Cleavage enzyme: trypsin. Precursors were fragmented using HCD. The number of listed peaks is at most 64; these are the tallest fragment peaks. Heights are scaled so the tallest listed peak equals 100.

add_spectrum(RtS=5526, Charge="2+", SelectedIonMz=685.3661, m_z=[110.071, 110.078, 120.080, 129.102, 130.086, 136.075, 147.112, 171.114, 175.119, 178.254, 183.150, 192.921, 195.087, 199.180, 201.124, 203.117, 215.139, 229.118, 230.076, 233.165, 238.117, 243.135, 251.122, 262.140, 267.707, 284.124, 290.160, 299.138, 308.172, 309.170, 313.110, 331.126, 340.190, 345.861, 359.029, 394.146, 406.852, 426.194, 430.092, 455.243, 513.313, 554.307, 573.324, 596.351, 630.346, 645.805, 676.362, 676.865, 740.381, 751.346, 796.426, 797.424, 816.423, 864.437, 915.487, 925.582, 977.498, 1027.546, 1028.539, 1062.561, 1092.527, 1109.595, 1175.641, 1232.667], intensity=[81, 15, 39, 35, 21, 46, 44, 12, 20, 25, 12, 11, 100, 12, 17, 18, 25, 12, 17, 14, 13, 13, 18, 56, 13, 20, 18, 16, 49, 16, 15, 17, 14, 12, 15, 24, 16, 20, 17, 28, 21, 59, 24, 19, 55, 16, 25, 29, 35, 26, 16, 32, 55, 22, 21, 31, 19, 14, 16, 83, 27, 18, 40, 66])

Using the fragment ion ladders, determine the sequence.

The neutral mass calculated from the precursor m/z 685.3661 and charge 2+ is 1368.718 Da.

The y-ion series, read from the C-terminus, with a start of 19.018 (water plus a proton):
y1 147.112: +128.094 = K
y2 262.140: +115.028 = D
y(n) 573.324: +311.184 = residues left unassigned
y(n) 630.346: +57.022 = G
y(n) 816.423: +186.077 = W
y(n) 915.487: +99.064 = V
y(n) 1062.561: +147.074 = F
y(n) 1175.641: +113.080 = L/I
y(n) 1232.667: +57.026 = G
Remainder from the last y ion to MH+: 137.06 = H

b ladder, read from the N-terminal end, beginning with a proton (1.007):
b2 195.087: +194.080 = a gap that fits G + H (order open)
b3 308.172: +113.085 = L/I
b4 455.243: +147.071 = F
b5 554.307: +99.064 = V
b6 740.381: +186.074 = W

The steps fix HGLFVWG<gap 311.184>DK, where a mass stands for residues that they leave open. Read L as L or I.

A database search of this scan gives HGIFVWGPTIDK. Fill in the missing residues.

Gap 311.184 -> PTI (311.185)
Its calculated mass is 1368.719 Da, and the precursor gives 1368.718.

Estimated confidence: firm
Peak annotations: H immonium (110.071), F immonium (120.080), y1-H2O (129.102), y1-NH3 (130.086), y1 (147.112), internal-GI (171.114), b2 (195.087), internal-ID-CO (201.124), internal-TI (215.139), internal-ID (229.118), y2 (262.140), b3-H2O (290.160), b3 (308.172), b4 (455.243), b5 (554.307), y5 (573.324), y6 (630.346), precursor-H2O++ (676.362), precursor-H2O++ isotope (676.865), b6 (740.381), y7 (816.423), y8 (915.487), b9-H2O (977.498), y9 (1062.561), y10 (1175.641), y11 (1232.667)